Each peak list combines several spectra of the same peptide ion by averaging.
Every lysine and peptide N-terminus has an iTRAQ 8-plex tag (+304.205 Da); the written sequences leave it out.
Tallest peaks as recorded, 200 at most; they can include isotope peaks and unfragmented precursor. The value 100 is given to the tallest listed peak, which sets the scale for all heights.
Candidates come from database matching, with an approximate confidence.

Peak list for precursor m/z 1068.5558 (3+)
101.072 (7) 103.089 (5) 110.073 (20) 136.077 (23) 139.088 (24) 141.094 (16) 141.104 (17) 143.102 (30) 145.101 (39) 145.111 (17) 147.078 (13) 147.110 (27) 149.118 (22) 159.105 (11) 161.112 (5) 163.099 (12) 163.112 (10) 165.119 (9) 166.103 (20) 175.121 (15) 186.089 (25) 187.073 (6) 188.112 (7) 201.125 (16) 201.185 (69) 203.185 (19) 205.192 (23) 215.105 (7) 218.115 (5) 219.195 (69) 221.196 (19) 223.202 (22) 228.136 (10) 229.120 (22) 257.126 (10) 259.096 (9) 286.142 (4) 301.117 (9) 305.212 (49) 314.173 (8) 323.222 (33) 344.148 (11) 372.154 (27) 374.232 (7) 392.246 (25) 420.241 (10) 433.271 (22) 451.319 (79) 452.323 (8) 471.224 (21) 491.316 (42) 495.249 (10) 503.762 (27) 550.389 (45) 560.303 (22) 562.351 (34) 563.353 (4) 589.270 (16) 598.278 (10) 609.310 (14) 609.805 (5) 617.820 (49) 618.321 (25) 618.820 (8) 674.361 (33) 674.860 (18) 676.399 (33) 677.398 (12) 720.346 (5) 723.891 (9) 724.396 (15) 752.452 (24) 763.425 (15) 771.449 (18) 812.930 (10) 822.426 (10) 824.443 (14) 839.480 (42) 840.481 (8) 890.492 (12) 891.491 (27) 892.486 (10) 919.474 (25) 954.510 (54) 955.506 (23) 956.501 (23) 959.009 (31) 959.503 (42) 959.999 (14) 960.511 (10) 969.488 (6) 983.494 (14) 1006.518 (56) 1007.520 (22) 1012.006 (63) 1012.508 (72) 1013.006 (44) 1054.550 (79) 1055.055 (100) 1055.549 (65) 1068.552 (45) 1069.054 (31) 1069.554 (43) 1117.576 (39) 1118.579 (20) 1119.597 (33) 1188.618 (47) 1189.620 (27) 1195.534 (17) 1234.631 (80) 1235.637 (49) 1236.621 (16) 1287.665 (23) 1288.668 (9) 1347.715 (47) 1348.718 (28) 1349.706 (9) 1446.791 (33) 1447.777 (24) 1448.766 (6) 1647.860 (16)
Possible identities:
1. SVANSQDIDLVVDANAVAYN[Deamidated]SSDVK	confident
PTMs: deamidation on N20 | Formula: C123[13C]14H223N35[15N]2O50 | Theoretical neutral mass: 3202.6455 Da | Share of listed intensity explained: 43% | Source protein: Chaperone protein Skp (skp, P0AEU7) | Location: 126-150
Assigned peaks: Imm-Q = 101.072, Imm-Y = 136.077, internal ANA = 257.126, internal VDA = 286.142, internal DAN = 301.117, cleaved tag = 305.212, internal VVD = 314.173, internal DID = 344.148, internal DANA = 372.154, b1 = 392.246, y5^2 = 420.241, y1 = 451.319, y1 M+1 = 452.323, b2 = 491.316, y2 = 550.389, b3 = 562.351, b3 M+1 = 563.353, b4 = 676.399, b4 M+1 = 677.398, y4 = 752.452, b5 = 763.425, y5 = 839.480, y5 M+1 = 840.481, b6 = 891.491, b6 M+1 = 892.486, y6 = 954.510, y6 M+1 = 955.506, y6 M+2 = 956.501, b7 = 1006.518, b7 M+1 = 1007.520, prec^3 = 1068.552, y7 = 1117.576, y7 M+1 = 1118.579, b8 = 1119.597, y8 = 1188.618, y8 M+1 = 1189.620, b9 = 1234.631, b9 M+1 = 1235.637, b9 M+2 = 1236.621, y9 = 1287.665, y9 M+1 = 1288.668, b10 = 1347.715, b10 M+1 = 1348.718, b10 M+2 = 1349.706, b11 = 1446.791, b11 M+1 = 1447.777, b11 M+2 = 1448.766

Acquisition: Origin (species): Escherichia coli. Fragmentation: HCD.